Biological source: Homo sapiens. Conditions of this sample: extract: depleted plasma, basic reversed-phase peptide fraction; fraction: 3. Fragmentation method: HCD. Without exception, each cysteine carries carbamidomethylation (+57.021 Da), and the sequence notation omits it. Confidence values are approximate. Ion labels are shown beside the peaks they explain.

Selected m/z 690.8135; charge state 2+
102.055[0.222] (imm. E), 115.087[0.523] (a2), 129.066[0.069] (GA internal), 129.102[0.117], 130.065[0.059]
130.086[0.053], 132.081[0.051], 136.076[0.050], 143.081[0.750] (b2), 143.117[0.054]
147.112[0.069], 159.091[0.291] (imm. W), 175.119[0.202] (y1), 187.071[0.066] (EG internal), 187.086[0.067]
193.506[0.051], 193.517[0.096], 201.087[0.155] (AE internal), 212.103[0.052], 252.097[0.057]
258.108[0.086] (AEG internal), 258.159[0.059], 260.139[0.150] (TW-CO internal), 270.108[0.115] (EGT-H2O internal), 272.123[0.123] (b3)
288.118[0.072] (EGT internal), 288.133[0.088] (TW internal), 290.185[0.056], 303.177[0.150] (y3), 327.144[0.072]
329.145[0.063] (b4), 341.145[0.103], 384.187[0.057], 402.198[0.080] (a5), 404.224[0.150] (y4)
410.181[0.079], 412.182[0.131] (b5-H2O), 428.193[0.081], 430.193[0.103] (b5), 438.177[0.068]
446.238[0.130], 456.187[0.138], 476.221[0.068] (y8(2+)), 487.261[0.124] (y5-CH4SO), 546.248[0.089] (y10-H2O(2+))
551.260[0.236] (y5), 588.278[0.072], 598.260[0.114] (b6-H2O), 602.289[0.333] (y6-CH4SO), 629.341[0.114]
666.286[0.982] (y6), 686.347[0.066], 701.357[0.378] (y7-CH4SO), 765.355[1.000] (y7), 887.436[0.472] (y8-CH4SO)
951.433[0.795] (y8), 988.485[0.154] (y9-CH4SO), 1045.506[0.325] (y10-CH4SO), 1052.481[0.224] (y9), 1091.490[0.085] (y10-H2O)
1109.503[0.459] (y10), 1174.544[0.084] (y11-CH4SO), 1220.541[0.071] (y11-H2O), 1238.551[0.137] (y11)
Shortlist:
1. AAEGTWVDM[Oxidation]TGAR, probability 99%
Molecular formula: C57H89N17O21S | Precursor error: -1.1 ppm | Intensity explained: 84% | Protein match: Tetranectin (CLEC3B, P05452) | Precursor neutral mass: 1379.612 Da